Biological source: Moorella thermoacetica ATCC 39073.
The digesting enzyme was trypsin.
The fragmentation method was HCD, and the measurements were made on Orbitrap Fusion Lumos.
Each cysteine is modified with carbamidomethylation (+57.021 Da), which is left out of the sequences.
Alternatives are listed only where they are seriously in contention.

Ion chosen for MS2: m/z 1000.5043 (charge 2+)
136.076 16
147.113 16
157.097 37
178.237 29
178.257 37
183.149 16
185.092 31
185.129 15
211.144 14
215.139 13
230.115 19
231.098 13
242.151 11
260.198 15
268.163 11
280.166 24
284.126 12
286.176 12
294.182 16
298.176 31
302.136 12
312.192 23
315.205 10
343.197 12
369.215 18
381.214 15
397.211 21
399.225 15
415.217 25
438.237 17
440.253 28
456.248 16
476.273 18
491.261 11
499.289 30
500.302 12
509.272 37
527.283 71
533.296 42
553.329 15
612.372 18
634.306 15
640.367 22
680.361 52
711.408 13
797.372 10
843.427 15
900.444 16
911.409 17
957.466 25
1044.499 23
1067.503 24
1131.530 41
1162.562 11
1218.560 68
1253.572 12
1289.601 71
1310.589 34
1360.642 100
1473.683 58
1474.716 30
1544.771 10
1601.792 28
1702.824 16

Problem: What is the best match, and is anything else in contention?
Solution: SPLTGAIAASSSGGYFGSELK
Match confidence: firm

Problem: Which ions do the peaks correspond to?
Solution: imm(Y) (136.076), y(1) (147.113), a(2) (157.097), int PL-CO (183.149), b(2) (185.092), int PL (211.144), int LT (215.139), int TGA (230.115), int GAI (242.151), y(2) (260.198), b(3)-H2O (280.166), int PLT-H2O (294.182), b(3) (298.176), int PLT (312.192), int LTGA (343.197), int PLTG (369.215), b(4)-H2O (381.214), b(4) (399.225), b(5)-H2O (438.237), int PLTGA (440.253), b(5) (456.248), y(4) (476.273), a(6) (499.289), b(6)-H2O (509.272), b(6) (527.283), y(5) (533.296), a(7) (612.372), b(7) (640.367), y(6) (680.361), b(8) (711.408), y(7) (843.427), y(8) (900.444), y(9) (957.466), y(10) (1044.499), y(11) (1131.530), y(12) (1218.560), y(13) (1289.601), y(14) (1360.642), y(16) (1544.771), y(17) (1601.792), y(18) (1702.824)
Probably mixed in: IATEIYGADGVNYTAEADK (2+), giving b(2) (185.129), b(3) (286.176), b(4) (415.217), y(6) (634.306), y(7) (797.372), y(8) (911.409), y(10) (1067.503), y(12) (1253.572), y(13) (1310.589)